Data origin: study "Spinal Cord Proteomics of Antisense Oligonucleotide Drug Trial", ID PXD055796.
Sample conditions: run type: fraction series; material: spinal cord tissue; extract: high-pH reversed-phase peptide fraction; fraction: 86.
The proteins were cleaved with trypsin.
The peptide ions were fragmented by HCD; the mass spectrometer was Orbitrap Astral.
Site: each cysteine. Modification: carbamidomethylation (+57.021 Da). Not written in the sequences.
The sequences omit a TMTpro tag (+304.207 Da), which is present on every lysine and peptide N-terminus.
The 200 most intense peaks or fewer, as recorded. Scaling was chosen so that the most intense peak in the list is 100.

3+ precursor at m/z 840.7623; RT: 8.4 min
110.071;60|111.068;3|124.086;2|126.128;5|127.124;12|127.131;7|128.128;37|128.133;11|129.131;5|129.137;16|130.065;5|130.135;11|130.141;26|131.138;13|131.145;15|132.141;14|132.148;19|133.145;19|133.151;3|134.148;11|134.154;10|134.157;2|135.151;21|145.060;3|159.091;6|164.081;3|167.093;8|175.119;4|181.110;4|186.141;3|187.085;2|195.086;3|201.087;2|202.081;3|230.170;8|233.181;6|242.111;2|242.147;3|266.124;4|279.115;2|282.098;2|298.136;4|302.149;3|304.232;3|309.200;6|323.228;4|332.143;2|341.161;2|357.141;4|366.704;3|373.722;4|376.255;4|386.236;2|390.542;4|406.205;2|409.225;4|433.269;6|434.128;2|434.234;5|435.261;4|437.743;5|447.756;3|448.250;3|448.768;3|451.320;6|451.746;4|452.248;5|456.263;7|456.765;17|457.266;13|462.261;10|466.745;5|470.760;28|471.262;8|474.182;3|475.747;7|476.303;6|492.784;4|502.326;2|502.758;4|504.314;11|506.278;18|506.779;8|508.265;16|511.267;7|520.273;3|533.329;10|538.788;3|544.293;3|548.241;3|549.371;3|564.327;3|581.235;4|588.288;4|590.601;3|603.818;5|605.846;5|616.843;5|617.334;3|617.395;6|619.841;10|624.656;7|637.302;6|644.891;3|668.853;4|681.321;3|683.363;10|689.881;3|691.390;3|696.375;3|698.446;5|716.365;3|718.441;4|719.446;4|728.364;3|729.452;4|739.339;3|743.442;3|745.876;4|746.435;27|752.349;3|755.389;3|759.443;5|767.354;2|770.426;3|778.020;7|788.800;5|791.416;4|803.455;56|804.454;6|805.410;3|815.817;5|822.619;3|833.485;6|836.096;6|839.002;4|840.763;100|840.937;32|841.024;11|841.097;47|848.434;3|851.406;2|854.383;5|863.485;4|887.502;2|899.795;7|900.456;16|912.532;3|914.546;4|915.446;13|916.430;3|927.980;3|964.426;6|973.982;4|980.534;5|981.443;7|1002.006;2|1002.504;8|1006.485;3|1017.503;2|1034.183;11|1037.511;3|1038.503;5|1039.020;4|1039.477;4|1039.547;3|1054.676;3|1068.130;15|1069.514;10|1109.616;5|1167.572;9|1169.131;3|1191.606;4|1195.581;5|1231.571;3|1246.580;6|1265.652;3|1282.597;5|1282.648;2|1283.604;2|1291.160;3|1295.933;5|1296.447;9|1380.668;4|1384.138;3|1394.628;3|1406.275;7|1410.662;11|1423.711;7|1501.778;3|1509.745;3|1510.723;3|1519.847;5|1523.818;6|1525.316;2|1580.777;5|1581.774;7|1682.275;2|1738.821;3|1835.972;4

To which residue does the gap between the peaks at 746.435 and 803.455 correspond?
Observed 57.020, residue mass 57.021, matched to glycine (G).

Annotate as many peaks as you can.
y1 +R 175.119, y3 +WF 508.265, y4 +E 637.302, y7 +QSE 981.443, y9 +TL 1195.581, y10 +S 1282.597, y11 +Q 1410.662, y12 +V 1509.745, y13 +A 1580.777, b1 +A 376.255, b2 +Q 504.314, b3 +L 617.395, b4 +E 746.435, b5 +G 803.455, b6^2 +H 470.760, b7^2 +A 506.278, b9^2 +VQ 619.841, b12^2 +STL 770.426, y7-NH3 964.426, a4 718.441, precursor^3 840.763, internal-GHA 266.124, internal-QSEE 474.182, imm H 110.071, imm W 159.091, tag reporter 126.128, tag reporter 127.124, tag reporter 127.131, tag reporter 128.128, tag reporter 128.133, tag reporter 129.131, tag reporter 129.137, tag reporter 130.135, tag reporter 130.141, tag reporter 131.138, tag reporter 131.145, tag reporter 132.141, tag reporter 132.148, tag reporter 133.145, tag reporter 133.151, tag reporter 134.148, tag reporter 134.154, tag reporter 134.157, tag reporter 135.151, b6^2 iso1 471.262, b7^2 iso1 506.779, b5 iso1 804.454, precursor^3 iso1 841.097, y10 iso1 1283.604, y13 iso1 1581.774

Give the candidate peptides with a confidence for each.
AQLEGHAVQSTLQSEEWFR, confident

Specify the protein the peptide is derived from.
Neurofilament heavy polypeptide (NEFH, P12036), residues 276 to 294.

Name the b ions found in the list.
b1, b2, b3, b4, b5, b6, b7, b9 and b12.

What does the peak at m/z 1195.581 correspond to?
m/z: 1195.581 | Ion: y9 | Description: the last 9 residues (TLQSEEWFR), charge 1+